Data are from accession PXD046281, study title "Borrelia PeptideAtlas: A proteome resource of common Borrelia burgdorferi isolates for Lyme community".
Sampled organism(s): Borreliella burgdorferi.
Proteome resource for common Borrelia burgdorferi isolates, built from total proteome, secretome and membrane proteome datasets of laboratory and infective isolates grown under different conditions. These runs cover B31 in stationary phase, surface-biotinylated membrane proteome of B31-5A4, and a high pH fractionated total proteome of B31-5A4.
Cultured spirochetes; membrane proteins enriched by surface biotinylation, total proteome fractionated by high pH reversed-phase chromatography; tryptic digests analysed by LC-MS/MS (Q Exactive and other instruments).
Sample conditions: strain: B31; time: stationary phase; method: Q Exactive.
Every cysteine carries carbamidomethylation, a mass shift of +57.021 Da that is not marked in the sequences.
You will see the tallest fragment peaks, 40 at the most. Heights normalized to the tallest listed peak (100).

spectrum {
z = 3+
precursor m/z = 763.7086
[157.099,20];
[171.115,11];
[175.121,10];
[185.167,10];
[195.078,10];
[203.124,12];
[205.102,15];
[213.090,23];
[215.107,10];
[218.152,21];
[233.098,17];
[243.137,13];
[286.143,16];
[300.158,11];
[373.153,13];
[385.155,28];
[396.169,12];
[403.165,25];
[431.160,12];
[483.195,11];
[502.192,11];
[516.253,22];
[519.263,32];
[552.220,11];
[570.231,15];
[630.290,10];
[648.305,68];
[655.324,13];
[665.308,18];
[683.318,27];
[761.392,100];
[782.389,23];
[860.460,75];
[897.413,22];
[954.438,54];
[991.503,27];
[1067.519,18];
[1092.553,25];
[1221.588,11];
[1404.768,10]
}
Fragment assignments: none
Sequence: not identified
Precursor neutral mass: 2288.104 Da